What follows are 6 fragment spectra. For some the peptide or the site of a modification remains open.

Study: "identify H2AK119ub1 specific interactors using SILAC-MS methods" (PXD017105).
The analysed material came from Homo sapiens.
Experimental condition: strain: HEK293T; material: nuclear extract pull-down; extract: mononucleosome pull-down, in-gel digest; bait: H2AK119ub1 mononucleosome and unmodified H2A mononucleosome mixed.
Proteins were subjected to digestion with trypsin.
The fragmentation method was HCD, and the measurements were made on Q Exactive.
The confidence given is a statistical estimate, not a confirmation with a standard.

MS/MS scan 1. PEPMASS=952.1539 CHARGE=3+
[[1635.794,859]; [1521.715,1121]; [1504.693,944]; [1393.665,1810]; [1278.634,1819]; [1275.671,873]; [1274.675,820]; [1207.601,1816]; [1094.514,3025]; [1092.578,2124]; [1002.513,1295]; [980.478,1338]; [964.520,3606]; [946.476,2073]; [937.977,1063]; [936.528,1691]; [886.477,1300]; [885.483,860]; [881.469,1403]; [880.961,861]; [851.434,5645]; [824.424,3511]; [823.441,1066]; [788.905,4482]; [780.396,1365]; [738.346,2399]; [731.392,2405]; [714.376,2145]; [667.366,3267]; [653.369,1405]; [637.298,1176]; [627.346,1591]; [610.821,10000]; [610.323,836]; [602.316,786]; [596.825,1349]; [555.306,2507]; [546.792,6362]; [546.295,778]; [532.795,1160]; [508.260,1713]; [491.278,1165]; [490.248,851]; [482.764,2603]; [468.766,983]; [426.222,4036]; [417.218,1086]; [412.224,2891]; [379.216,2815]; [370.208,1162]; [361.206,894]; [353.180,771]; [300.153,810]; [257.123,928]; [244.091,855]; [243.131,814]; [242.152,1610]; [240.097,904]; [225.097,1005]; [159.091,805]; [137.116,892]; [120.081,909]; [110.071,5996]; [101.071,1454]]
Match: LR(+10.01)EFASHLQQLQDALNELTEEHSK(+8.01)
Confidence: 99%
Calculated monoisotopic mass: 2853.4376 Da; Organism: Homo sapiens; Order not fixed by the main ion series: L1-A5, H22-K24
Ion assignments:
[[1635.794,859] = ?; [1521.715,1121] = y13; [1504.693,944] = y13-NH3; [1393.665,1810] = y12; [1278.634,1819] = y11; [1275.671,873] = ?; [1274.675,820] = ?; [1207.601,1816] = y10; [1094.514,3025] = y9; [1092.578,2124] = b9; [1002.513,1295] = b17 2+; [980.478,1338] = y8; [964.520,3606] = b8; [946.476,2073] = precursor-NH3 3+; [937.977,1063] = b16 2+; [936.528,1691] = a8; [886.477,1300] = ?; [885.483,860] = ?; [881.469,1403] = b15 2+ isotope; [880.961,861] = b15 2+; [851.434,5645] = b7; [824.424,3511] = b14 2+; [823.441,1066] = a7; [788.905,4482] = b13 2+; [780.396,1365] = b13-NH3 2+; [738.346,2399] = y6; [731.392,2405] = b12 2+; [714.376,2145] = b6; [667.366,3267] = b11 2+; [653.369,1405] = ?; [637.298,1176] = y5; [627.346,1591] = b5; [610.821,10000] = b10 2+; [610.323,836] = b5-NH3; [602.316,786] = b10-NH3 2+; [596.825,1349] = ?; [555.306,2507] = ?; [546.792,6362] = b9 2+; [546.295,778] = ?; [532.795,1160] = ?; [508.260,1713] = y4; [491.278,1165] = ?; [490.248,851] = y4-H2O; [482.764,2603] = b8 2+; [468.766,983] = ?; [426.222,4036] = b7 2+; [417.218,1086] = b7-H2O 2+; [412.224,2891] = ?; [379.216,2815] = y3; [370.208,1162] = internal LQQ; [361.206,894] = y3-H2O; [353.180,771] = ?; [300.153,810] = internal DAL; [257.123,928] = internal QQ; [244.091,855] = internal QD; [243.131,814] = internal EL; [242.152,1610] = ?; [240.097,904] = ?; [225.097,1005] = internal SH; [159.091,805] = ?; [137.116,892] = y1-H2O; [120.081,909] = F immonium; [110.071,5996] = H immonium; [101.071,1454] = Q immonium]

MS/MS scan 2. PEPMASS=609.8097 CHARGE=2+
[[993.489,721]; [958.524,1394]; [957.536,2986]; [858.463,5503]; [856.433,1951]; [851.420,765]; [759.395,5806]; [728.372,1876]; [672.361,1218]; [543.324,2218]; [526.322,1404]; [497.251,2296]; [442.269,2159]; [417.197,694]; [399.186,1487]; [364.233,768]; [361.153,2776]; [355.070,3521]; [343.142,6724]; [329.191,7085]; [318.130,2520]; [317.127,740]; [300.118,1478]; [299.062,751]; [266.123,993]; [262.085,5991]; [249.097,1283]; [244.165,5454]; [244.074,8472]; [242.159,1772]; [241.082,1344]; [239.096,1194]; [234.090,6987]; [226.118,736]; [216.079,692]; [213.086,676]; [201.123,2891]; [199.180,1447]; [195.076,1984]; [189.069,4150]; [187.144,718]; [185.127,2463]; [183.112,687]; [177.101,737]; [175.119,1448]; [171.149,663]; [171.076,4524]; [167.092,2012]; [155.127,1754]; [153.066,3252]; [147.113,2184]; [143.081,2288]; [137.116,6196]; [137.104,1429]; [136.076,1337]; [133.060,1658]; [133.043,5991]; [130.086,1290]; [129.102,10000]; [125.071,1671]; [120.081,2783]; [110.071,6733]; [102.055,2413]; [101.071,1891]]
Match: C(+57.02)TVVSETISSK(+8.01)
Confidence: 99%
Calculated monoisotopic mass: 1217.6053 Da; Organism: Homo sapiens; Order not fixed by the main ion series: C1-T2
Ion assignments:
[[993.489,721] = ?; [958.524,1394] = ?; [957.536,2986] = y9; [858.463,5503] = y8; [856.433,1951] = ?; [851.420,765] = ?; [759.395,5806] = y7; [728.372,1876] = ?; [672.361,1218] = y6; [543.324,2218] = y5; [526.322,1404] = ?; [497.251,2296] = ?; [442.269,2159] = y4; [417.197,694] = internal VSET; [399.186,1487] = ?; [364.233,768] = ?; [361.153,2776] = b3; [355.070,3521] = ?; [343.142,6724] = b3-H2O; [329.191,7085] = y3; [318.130,2520] = internal SET; [317.127,740] = ?; [300.118,1478] = internal SET-H2O; [299.062,751] = ?; [266.123,993] = ?; [262.085,5991] = b2; [249.097,1283] = ?; [244.165,5454] = ?; [244.074,8472] = b2-H2O; [242.159,1772] = y2; [241.082,1344] = ?; [239.096,1194] = ?; [234.090,6987] = a2; [226.118,736] = ?; [216.079,692] = ?; [213.086,676] = ?; [201.123,2891] = ?; [199.180,1447] = ?; [195.076,1984] = ?; [189.069,4150] = ?; [187.144,718] = ?; [185.127,2463] = ?; [183.112,687] = ?; [177.101,737] = ?; [175.119,1448] = ?; [171.149,663] = ?; [171.076,4524] = ?; [167.092,2012] = ?; [155.127,1754] = y1; [153.066,3252] = ?; [147.113,2184] = ?; [143.081,2288] = ?; [137.116,6196] = y1-H2O; [137.104,1429] = ?; [136.076,1337] = ?; [133.060,1658] = ?; [133.043,5991] = a1; [130.086,1290] = ?; [129.102,10000] = ?; [125.071,1671] = ?; [120.081,2783] = ?; [110.071,6733] = ?; [102.055,2413] = E immonium; [101.071,1891] = ?]

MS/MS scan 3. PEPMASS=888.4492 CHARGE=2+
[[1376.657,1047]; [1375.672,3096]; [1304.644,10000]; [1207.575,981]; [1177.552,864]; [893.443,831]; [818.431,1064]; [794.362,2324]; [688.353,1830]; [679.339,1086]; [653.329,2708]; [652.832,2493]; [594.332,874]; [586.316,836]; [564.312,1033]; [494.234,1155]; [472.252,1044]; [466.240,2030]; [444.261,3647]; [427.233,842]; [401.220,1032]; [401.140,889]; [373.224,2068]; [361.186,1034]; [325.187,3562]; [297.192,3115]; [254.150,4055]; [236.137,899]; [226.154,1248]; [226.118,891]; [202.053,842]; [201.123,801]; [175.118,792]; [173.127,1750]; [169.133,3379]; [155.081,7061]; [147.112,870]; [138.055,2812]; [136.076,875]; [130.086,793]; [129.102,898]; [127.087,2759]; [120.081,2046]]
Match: GPVFAPPYEPLPENVK with a sodium ion in place of a proton (+21.982 Da) (unlocalised)
Confidence: 40%
Ion assignments:
[[1376.657,1047] = ?; [1375.672,3096] = y12; [1304.644,10000] = y11; [1207.575,981] = y10; [1177.552,864] = ?; [893.443,831] = ?; [818.431,1064] = y7; [794.362,2324] = ?; [688.353,1830] = y12 2+; [679.339,1086] = y12-H2O 2+; [653.329,2708] = y11 2+ isotope; [652.832,2493] = y11 2+; [594.332,874] = ?; [586.316,836] = ?; [564.312,1033] = ?; [494.234,1155] = ?; [472.252,1044] = b5; [466.240,2030] = ?; [444.261,3647] = a5; [427.233,842] = ?; [401.220,1032] = b4; [401.140,889] = ?; [373.224,2068] = a4; [361.186,1034] = ?; [325.187,3562] = ?; [297.192,3115] = ?; [254.150,4055] = b3; [236.137,899] = b3-H2O; [226.154,1248] = a3; [226.118,891] = ?; [202.053,842] = ?; [201.123,801] = ?; [175.118,792] = ?; [173.127,1750] = ?; [169.133,3379] = ?; [155.081,7061] = b2; [147.112,870] = y1; [138.055,2812] = ?; [136.076,875] = Y immonium; [130.086,793] = y1-NH3; [129.102,898] = y1-H2O; [127.087,2759] = a2; [120.081,2046] = F immonium]

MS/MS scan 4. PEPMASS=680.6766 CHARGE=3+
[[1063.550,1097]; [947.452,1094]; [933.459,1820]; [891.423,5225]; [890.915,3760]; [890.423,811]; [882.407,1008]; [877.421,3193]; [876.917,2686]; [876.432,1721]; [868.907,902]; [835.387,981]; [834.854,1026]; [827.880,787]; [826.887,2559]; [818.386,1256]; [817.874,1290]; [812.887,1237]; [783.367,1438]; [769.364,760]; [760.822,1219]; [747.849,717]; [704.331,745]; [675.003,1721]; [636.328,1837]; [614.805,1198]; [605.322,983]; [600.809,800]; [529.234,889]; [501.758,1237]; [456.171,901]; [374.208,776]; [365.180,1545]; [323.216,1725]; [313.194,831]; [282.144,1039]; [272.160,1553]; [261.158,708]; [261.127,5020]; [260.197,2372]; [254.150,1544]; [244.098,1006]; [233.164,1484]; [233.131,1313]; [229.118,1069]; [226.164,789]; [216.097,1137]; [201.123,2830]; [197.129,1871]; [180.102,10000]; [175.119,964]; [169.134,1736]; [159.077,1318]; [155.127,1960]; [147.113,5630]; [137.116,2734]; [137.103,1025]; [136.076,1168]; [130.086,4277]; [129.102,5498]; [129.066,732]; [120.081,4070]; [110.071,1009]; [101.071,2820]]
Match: NREELGFRP(+15.99)EYSASQLK
Confidence: 50%
Ion assignments:
[[1063.550,1097] = ?; [947.452,1094] = b16 2+; [933.459,1820] = ?; [891.423,5225] = b15 2+ isotope; [890.915,3760] = b15 2+; [890.423,811] = ?; [882.407,1008] = b15-NH3 2+; [877.421,3193] = y15-NH3 2+ isotope; [876.917,2686] = y15-NH3 2+; [876.432,1721] = y15-H2O 2+; [868.907,902] = ?; [835.387,981] = ?; [834.854,1026] = ?; [827.880,787] = ?; [826.887,2559] = b14 2+; [818.386,1256] = ?; [817.874,1290] = b14-H2O 2+; [812.887,1237] = ?; [783.367,1438] = b13 2+; [769.364,760] = ?; [760.822,1219] = ?; [747.849,717] = b12 2+; [704.331,745] = b11 2+; [675.003,1721] = precursor-NH3 3+; [636.328,1837] = ?; [614.805,1198] = ?; [605.322,983] = ?; [600.809,800] = ?; [529.234,889] = b4; [501.758,1237] = b8 2+; [456.171,901] = ?; [374.208,776] = ?; [365.180,1545] = ?; [323.216,1725] = ?; [313.194,831] = ?; [282.144,1039] = ?; [272.160,1553] = ?; [261.158,708] = ?; [261.127,5020] = ?; [260.197,2372] = y2; [254.150,1544] = ?; [244.098,1006] = ?; [233.164,1484] = ?; [233.131,1313] = ?; [229.118,1069] = ?; [226.164,789] = ?; [216.097,1137] = ?; [201.123,2830] = ?; [197.129,1871] = ?; [180.102,10000] = ?; [175.119,964] = ?; [169.134,1736] = ?; [159.077,1318] = ?; [155.127,1960] = ?; [147.113,5630] = y1; [137.116,2734] = ?; [137.103,1025] = ?; [136.076,1168] = Y immonium; [130.086,4277] = y1-NH3; [129.102,5498] = y1-H2O; [129.066,732] = ?; [120.081,4070] = F immonium; [110.071,1009] = ?; [101.071,2820] = Q immonium]

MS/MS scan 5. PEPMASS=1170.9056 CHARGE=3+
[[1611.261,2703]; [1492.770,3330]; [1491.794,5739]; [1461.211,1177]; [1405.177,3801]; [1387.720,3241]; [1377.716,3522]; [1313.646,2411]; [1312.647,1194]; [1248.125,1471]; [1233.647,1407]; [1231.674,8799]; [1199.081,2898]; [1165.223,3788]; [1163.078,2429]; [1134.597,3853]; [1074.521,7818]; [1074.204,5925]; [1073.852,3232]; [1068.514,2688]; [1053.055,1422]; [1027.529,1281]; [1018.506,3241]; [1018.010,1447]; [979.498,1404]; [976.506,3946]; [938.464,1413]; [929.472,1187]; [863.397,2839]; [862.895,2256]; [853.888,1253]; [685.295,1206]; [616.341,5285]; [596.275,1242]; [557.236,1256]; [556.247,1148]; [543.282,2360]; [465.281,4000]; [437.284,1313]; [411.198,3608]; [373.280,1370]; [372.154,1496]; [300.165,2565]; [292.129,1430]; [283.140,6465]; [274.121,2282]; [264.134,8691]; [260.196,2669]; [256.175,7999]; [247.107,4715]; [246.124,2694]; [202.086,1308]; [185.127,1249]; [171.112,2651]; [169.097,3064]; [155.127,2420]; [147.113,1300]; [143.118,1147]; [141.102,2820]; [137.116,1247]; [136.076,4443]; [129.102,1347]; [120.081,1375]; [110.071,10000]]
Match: QYPANQGQEVEYFVAGTHPYPPGPGVALTADTK(+8.01)
Confidence: 90%
Calculated monoisotopic mass: 3509.6983 Da; Organism: Homo sapiens; Order not fixed by the main ion series: Q1-Y2, P3-Q6, G7-Q8, V10-V14, A15-H18, P19-Y20, P21-L28, T29-D31
Ion assignments:
[[1611.261,2703] = ?; [1492.770,3330] = ?; [1491.794,5739] = y15; [1461.211,1177] = ?; [1405.177,3801] = y27 2+; [1387.720,3241] = ?; [1377.716,3522] = y14-NH3; [1313.646,2411] = ?; [1312.647,1194] = y25 2+; [1248.125,1471] = y24 2+; [1233.647,1407] = ?; [1231.674,8799] = y13; [1199.081,2898] = ?; [1165.223,3788] = precursor-NH3 3+; [1163.078,2429] = ?; [1134.597,3853] = ?; [1074.521,7818] = ?; [1074.204,5925] = ?; [1073.852,3232] = ?; [1068.514,2688] = ?; [1053.055,1422] = ?; [1027.529,1281] = ?; [1018.506,3241] = ?; [1018.010,1447] = ?; [979.498,1404] = ?; [976.506,3946] = ?; [938.464,1413] = ?; [929.472,1187] = y19 2+; [863.397,2839] = ?; [862.895,2256] = ?; [853.888,1253] = ?; [685.295,1206] = b6-NH3; [616.341,5285] = y13 2+; [596.275,1242] = internal PANQGQ; [557.236,1256] = b5-NH3; [556.247,1148] = b5-H2O; [543.282,2360] = y5; [465.281,4000] = ?; [437.284,1313] = ?; [411.198,3608] = internal PANQ; [373.280,1370] = ?; [372.154,1496] = b3-NH3; [300.165,2565] = ?; [292.129,1430] = b2; [283.140,6465] = internal PAN; [274.121,2282] = b2-H2O; [264.134,8691] = a2; [260.196,2669] = ?; [256.175,7999] = y2; [247.107,4715] = ?; [246.124,2694] = ?; [202.086,1308] = ?; [185.127,1249] = internal AL; [171.112,2651] = internal VA; [169.097,3064] = internal PA; [155.127,2420] = y1; [147.113,1300] = ?; [143.118,1147] = internal VA-CO; [141.102,2820] = internal PA-CO; [137.116,1247] = y1-H2O; [136.076,4443] = Y immonium; [129.102,1347] = ?; [120.081,1375] = F immonium; [110.071,10000] = H immonium]

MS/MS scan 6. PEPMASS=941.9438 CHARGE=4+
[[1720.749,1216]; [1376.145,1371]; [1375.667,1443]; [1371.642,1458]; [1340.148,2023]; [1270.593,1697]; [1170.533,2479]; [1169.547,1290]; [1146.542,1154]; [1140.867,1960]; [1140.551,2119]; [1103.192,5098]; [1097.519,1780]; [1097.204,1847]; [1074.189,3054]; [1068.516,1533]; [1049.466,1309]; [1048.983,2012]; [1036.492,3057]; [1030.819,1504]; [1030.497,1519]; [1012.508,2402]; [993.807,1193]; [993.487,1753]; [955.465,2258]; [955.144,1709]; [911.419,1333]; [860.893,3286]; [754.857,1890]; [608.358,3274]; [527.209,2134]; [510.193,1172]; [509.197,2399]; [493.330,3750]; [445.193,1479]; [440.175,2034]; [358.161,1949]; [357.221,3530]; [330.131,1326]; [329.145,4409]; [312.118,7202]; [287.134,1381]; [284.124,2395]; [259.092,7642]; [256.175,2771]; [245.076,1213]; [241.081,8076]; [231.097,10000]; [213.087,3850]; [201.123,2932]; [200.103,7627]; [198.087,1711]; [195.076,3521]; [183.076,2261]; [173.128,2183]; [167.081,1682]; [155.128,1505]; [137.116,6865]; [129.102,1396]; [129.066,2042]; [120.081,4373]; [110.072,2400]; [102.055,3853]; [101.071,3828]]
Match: EEAQSLEDLAGFK(+8.01)ELFQTPDHTEESTTDDK(+8.01)TTK(+8.01)
Confidence: 90%
Calculated monoisotopic mass: 3763.7651 Da; Organism: Homo sapiens; Order not fixed by the main ion series: G11-L15, F16-Q17, P19-D20, S25-D28
Ion assignments:
[[1720.749,1216] = ?; [1376.145,1371] = ?; [1375.667,1443] = y24 2+; [1371.642,1458] = y12; [1340.148,2023] = y23 2+; [1270.593,1697] = y11; [1170.533,2479] = b31 3+; [1169.547,1290] = y31 3+; [1146.542,1154] = ?; [1140.867,1960] = ?; [1140.551,2119] = ?; [1103.192,5098] = y29 3+; [1097.519,1780] = ?; [1097.204,1847] = ?; [1074.189,3054] = y28 3+; [1068.516,1533] = ?; [1049.466,1309] = ?; [1048.983,2012] = y18 2+; [1036.492,3057] = y27 3+; [1030.819,1504] = ?; [1030.497,1519] = ?; [1012.508,2402] = y9; [993.807,1193] = ?; [993.487,1753] = y26 3+; [955.465,2258] = ?; [955.144,1709] = y25 3+; [911.419,1333] = y16 2+; [860.893,3286] = y15 2+; [754.857,1890] = y13 2+; [608.358,3274] = y5; [527.209,2134] = b5-H2O; [510.193,1172] = ?; [509.197,2399] = ?; [493.330,3750] = y4; [445.193,1479] = internal SLED; [440.175,2034] = b4-H2O; [358.161,1949] = internal LED; [357.221,3530] = y3; [330.131,1326] = b3; [329.145,4409] = internal EAQ; [312.118,7202] = b3-H2O; [287.134,1381] = internal AQS; [284.124,2395] = ?; [259.092,7642] = b2; [256.175,2771] = y2; [245.076,1213] = internal ED; [241.081,8076] = b2-H2O; [231.097,10000] = a2; [213.087,3850] = internal PD; [201.123,2932] = internal SL; [200.103,7627] = internal AQ; [198.087,1711] = ?; [195.076,3521] = ?; [183.076,2261] = ?; [173.128,2183] = internal SL-CO; [167.081,1682] = ?; [155.128,1505] = y1; [137.116,6865] = y1-H2O; [129.102,1396] = ?; [129.066,2042] = internal AG; [120.081,4373] = F immonium; [110.072,2400] = H immonium; [102.055,3853] = a1; [101.071,3828] = Q immonium]